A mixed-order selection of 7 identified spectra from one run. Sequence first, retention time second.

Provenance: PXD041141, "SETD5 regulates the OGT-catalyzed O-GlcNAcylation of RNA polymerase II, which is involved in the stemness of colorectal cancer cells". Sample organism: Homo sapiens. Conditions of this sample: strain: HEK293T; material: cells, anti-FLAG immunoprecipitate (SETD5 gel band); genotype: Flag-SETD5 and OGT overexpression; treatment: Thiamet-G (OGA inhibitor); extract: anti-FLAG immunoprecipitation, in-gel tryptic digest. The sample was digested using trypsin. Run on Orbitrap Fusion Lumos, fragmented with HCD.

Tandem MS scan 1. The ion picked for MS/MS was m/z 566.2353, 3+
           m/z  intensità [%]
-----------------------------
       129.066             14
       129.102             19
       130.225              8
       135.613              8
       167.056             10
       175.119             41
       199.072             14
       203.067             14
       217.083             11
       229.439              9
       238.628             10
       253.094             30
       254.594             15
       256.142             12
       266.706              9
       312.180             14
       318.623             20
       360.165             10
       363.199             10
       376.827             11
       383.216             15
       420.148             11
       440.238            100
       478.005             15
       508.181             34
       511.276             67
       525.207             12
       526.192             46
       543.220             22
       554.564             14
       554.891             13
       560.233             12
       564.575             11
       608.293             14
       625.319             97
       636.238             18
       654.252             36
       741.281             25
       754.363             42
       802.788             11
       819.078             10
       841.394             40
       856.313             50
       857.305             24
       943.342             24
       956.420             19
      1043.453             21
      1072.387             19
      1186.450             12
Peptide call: HDDGTQSDSENAGAHR
Reliability: secure, 99%
Not ruled out: none found
Assigned peaks:
internal AG	129.066
y1	175.119
internal SE-H2O	199.072
internal SD	203.067
internal SE	217.083
b2	253.094
b5-H2O^2	254.594
y5^2	256.142
y2	312.180
b6-H2O^2	318.623
y3	383.216
b8-NH3^2	420.148
y4	440.238
b5-H2O	508.181
y5	511.276
b5	526.192
prec-H2O^3	560.233
y6-NH3	608.293
y6	625.319
b6-H2O	636.238
b6	654.252
b7	741.281
y7	754.363
y8	841.394
b8	856.313
b9	943.342
y9	956.420
y10	1043.453
b10	1072.387
tR = 6.8 min

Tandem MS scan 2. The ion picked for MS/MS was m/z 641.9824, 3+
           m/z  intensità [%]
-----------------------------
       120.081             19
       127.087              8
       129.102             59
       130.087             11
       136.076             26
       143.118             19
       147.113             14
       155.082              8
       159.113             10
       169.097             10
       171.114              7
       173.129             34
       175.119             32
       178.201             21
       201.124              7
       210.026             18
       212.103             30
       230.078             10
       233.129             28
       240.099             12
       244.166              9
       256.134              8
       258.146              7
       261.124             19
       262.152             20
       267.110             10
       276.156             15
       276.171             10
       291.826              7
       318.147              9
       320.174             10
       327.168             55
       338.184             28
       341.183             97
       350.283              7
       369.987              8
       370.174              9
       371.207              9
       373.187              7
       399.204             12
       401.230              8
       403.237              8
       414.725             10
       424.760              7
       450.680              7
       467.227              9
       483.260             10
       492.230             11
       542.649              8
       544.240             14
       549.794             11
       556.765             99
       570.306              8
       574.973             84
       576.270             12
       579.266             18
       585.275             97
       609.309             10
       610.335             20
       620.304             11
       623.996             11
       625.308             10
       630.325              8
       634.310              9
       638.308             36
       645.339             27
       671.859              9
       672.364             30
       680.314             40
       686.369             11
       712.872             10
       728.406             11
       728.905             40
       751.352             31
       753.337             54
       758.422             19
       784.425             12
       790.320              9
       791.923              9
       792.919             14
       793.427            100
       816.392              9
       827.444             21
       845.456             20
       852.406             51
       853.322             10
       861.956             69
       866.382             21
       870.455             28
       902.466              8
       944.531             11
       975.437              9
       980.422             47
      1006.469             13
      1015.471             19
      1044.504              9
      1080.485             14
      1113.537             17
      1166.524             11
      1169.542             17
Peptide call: KFPASNISVNDATSSEEK
Reliability: secure, 99%
Not ruled out: none found
Assigned peaks:
Imm-F	120.081
y1-H2O	129.102
y1-NH3	130.087
y1	147.113
y2-H2O	258.146
y2	276.156
b2	276.171
b7-NH3^2	371.207
b8-NH3^2	414.725
y4	492.230
y5	579.266
b6	645.339
y6	680.314
y7	751.352
b7	758.422
b16-NH3^2	816.392
b8-H2O	827.444
b8	845.456
y8	866.382
b9	944.531
y9	980.422
y11	1166.524
tR = 20.7 min

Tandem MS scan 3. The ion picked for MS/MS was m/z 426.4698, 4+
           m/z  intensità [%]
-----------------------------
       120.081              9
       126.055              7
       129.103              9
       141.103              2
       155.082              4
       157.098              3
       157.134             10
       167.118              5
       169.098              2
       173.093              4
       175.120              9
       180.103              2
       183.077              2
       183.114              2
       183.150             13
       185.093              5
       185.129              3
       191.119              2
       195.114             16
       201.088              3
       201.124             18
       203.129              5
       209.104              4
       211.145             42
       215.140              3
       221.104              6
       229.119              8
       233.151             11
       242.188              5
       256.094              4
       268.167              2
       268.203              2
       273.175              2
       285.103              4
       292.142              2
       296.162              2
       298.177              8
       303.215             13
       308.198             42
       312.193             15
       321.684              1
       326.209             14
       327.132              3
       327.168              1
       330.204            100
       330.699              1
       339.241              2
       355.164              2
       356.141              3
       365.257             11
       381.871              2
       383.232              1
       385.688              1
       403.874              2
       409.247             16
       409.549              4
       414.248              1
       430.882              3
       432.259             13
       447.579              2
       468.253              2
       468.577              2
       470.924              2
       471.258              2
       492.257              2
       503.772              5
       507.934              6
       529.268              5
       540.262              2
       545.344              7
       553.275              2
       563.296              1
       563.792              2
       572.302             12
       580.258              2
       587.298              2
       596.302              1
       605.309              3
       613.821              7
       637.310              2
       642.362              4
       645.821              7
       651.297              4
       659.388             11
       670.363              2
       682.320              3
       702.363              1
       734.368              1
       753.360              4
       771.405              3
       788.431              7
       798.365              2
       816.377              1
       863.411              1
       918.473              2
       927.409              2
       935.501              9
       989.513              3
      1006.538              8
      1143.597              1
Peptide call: VEAIM[Oxidation]HAFENLEKR
Reliability: secure, 99%
Not ruled out: none found
Assigned peaks:
Imm-F	120.081
y1	175.120
a2	201.124
b2	229.119
y4^2	273.175
y2	303.215
y5-NH3^2	321.684
internal M[Oxidation]HA	356.141
y9^3	381.871
y3-H2O	414.248
y10^3	430.882
y3	432.259
y7^2	468.253
y11^3	468.577
y12^3	492.257
y8^2	503.772
y4	545.344
y9-H2O^2	563.296
y9-NH3^2	563.792
y9^2	572.302
y10-CH4SO^2	613.821
y10-NH3^2	637.310
y5-NH3	642.362
y10^2	645.821
y5	659.388
y11-CH4SO^2	670.363
y11^2	702.363
y6-NH3	771.405
y6	788.431
y7-NH3	918.473
y7	935.501
y8-NH3	989.513
y8	1006.538
y9	1143.597
tR = 24.6 min

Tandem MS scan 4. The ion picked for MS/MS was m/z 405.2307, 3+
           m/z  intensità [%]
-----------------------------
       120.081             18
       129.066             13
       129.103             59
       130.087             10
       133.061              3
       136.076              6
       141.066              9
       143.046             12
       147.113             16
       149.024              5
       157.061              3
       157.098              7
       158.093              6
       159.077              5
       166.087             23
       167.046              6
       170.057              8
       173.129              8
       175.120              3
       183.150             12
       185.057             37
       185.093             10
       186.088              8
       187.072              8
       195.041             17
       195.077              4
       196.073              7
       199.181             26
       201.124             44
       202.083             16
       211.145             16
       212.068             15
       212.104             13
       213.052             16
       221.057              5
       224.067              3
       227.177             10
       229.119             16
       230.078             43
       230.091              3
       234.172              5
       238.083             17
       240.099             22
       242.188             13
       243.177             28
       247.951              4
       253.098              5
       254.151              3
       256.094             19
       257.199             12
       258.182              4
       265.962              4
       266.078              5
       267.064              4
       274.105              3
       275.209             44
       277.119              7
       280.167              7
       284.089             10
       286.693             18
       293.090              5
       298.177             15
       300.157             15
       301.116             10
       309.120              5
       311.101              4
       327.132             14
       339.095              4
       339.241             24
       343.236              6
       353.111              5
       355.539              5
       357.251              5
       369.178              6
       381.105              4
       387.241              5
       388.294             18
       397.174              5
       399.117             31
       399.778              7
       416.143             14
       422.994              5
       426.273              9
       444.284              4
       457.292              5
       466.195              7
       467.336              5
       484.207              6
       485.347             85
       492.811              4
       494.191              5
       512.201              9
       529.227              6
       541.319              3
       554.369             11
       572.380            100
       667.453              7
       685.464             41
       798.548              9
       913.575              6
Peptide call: DNADLLSPLKK
Reliability: secure, 99%
Not ruled out: none found
Assigned peaks:
y1-H2O	129.103
y1-NH3	130.087
y1	147.113
internal SP-CO	157.098
internal NA-CO	158.093
internal AD-CO	159.077
internal LS-CO	173.129
internal PL-CO	183.150
internal SP	185.093
internal NA	186.088
internal AD	187.072
internal LL-CO	199.181
internal LS	201.124
a2	202.083
internal PL	211.145
b2-H2O	212.068
b2-NH3	213.052
internal LL	227.177
internal DL	229.119
b2	230.078
internal LK	242.188
y4^2	243.177
y2-H2O	257.199
y2-NH3	258.182
y2	275.209
internal LSP-H2O	280.167
b3-NH3	284.089
y5^2	286.693
internal LSP	298.177
internal ADL	300.157
b3	301.116
internal PLK	339.241
y6^2	343.236
y3	388.294
b4-NH3	399.117
y7^2	399.778
b4	416.143
internal SPLK	426.273
y8^2	457.292
y4-H2O	467.336
y4	485.347
y9^2	492.811
b5-NH3	512.201
b5	529.227
y10-NH3^2	541.319
y5-H2O	554.369
y5	572.380
y6-H2O	667.453
y6	685.464
y7	798.548
y8	913.575
tR = 24.4 min

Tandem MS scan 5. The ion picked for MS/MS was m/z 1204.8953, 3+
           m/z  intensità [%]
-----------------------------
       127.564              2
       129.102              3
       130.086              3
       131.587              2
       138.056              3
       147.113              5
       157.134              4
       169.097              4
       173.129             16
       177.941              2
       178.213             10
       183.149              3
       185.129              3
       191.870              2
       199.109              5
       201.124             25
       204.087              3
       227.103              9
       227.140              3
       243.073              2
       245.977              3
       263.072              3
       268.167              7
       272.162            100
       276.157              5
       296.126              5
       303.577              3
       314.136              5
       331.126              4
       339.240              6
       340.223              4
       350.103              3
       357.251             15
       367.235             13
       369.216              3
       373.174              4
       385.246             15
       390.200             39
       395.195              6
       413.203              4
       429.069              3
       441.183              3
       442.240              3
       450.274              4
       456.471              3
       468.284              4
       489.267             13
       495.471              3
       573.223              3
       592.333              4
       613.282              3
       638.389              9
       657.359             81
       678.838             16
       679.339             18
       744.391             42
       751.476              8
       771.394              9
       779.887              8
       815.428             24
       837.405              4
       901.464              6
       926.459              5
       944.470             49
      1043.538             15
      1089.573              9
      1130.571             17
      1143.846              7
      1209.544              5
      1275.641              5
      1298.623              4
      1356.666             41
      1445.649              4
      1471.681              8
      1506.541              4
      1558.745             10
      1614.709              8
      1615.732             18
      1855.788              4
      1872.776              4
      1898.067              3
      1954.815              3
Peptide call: SIAIPLGVTTSDTSYSDM[Oxidation]AAGSDPESVEASPAVNEK
Reliability: secure, 99%
Not ruled out: none found
Assigned peaks:
y1-H2O	129.102
y1-NH3	130.086
y1	147.113
internal IA-CO	157.134
internal PA	169.097
a2	173.129
internal IA	185.129
internal PE-CO	199.109
b2	201.124
internal PE	227.103
internal DM[Oxidation]	263.072
internal PLG	268.167
b3	272.162
y2	276.157
internal PES-H2O	296.126
internal PES	314.136
internal AGSD	331.126
internal SDM[Oxidation]	350.103
a4	357.251
b4-H2O	367.235
y3-NH3	373.174
b4	385.246
y3	390.200
internal PESV	413.203
internal PLGVT	468.284
y4	489.267
internal PESVEA	613.282
y6	657.359
y13^2	678.838
y13^2 isotope	679.339
y7	744.391
b8	751.476
y8	815.428
y9-H2O	926.459
y9	944.470
y10	1043.538
y11	1130.571
y13	1356.666
tR = 38.3 min

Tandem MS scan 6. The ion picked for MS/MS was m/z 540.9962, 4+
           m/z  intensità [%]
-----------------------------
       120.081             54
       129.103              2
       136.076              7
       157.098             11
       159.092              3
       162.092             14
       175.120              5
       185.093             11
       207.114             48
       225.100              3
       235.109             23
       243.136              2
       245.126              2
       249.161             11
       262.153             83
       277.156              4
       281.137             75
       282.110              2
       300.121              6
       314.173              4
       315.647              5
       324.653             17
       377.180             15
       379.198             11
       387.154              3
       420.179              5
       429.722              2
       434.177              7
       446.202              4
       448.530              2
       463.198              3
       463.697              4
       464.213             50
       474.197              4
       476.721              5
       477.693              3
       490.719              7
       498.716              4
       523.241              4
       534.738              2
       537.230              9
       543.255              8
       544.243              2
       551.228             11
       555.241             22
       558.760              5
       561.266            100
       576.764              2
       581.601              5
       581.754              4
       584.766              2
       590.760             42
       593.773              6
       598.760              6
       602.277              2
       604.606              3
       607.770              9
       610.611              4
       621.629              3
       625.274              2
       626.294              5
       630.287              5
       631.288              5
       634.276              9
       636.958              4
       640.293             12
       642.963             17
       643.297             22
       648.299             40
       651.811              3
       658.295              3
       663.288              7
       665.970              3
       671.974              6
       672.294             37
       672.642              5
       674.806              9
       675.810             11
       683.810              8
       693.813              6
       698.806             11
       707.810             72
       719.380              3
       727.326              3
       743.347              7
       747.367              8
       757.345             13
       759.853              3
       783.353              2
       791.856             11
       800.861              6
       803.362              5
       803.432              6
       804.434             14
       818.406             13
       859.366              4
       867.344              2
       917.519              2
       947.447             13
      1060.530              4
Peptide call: FSPSHSSM[Oxidation]SHLEAVSPSDSR
Reliability: secure, 99%
Not ruled out: none found
Assigned peaks:
Imm-F	120.081
internal SP-CO	157.098
y1	175.120
internal SP	185.093
a2	207.114
internal SH	225.100
b2	235.109
internal LE	243.136
y2-NH3	245.126
y2	262.153
y5^2	281.137
internal PSD-H2O	282.110
internal PSD	300.121
internal LEA	314.173
y6-H2O^2	315.647
y6^2	324.653
y3	377.180
internal SPSD	387.154
y4-H2O	446.202
b12^3	448.530
y4	464.213
y5-H2O	543.255
y5-NH3	544.243
b10^2	551.228
y5	561.266
y16^3	581.601
b11-H2O^2	598.760
b11^2	607.770
y17^3	610.611
b6-H2O	625.274
y6-H2O	630.287
y18^3	642.963
y18^3 isotope	643.297
y6	648.299
b12-H2O^2	663.288
y19^3	671.974
b12^2	672.294
b13-H2O^2	698.806
b13^2	707.810
y7	747.367
b14^2	757.345
y14^2	759.853
b15-H2O^2	791.856
b15^2	800.861
y15^2	803.362
y8	818.406
y9	947.447
y10	1060.530
tR = 14.9 min

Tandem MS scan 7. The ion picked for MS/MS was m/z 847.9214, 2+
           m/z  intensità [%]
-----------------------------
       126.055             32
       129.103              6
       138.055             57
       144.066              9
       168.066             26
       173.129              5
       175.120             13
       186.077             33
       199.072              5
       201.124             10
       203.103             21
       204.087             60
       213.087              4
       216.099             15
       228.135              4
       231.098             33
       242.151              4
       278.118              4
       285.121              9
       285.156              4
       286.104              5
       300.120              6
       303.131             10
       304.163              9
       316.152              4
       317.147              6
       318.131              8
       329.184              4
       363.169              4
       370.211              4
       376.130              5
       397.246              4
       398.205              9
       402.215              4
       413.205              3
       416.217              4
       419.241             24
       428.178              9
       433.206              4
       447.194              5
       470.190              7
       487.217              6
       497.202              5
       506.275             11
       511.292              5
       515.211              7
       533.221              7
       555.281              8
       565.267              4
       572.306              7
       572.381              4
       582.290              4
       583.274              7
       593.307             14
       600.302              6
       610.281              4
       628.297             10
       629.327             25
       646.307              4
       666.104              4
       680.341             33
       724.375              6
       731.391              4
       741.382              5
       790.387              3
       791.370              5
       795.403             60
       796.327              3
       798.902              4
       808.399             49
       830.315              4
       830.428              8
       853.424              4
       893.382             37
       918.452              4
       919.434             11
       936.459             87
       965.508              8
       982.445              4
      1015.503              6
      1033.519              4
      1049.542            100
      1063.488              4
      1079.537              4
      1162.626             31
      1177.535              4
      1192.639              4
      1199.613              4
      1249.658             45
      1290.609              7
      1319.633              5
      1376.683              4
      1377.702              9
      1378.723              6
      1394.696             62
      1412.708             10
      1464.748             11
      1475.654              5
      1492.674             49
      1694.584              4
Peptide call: TESQSLLQQSSSPFR
Reliability: secure, 99%
Not ruled out: none found
Assigned peaks:
internal SL-CO	173.129
y1	175.120
internal SL	201.124
a2	203.103
b2-H2O	213.087
internal SQ	216.099
b2	231.098
internal LQ	242.151
internal SQS-H2O	285.121
b3-H2O	300.120
internal SQS	303.131
b3	318.131
internal QSL	329.184
internal LQQ	370.211
y3-NH3	402.215
internal SQSL	416.217
y3	419.241
b4-H2O	428.178
y4	506.275
b5-H2O	515.211
b5	533.221
y5	593.307
b6-H2O	628.297
b6	646.307
y6	680.341
b7-H2O	741.382
y7-H2O	790.387
y7-NH3	791.370
y7	808.399
y8-H2O	918.452
y8-NH3	919.434
y8	936.459
b9	1015.503
y9	1049.542
y10	1162.626
y11	1249.658
y13	1464.748
tR = 27.3 min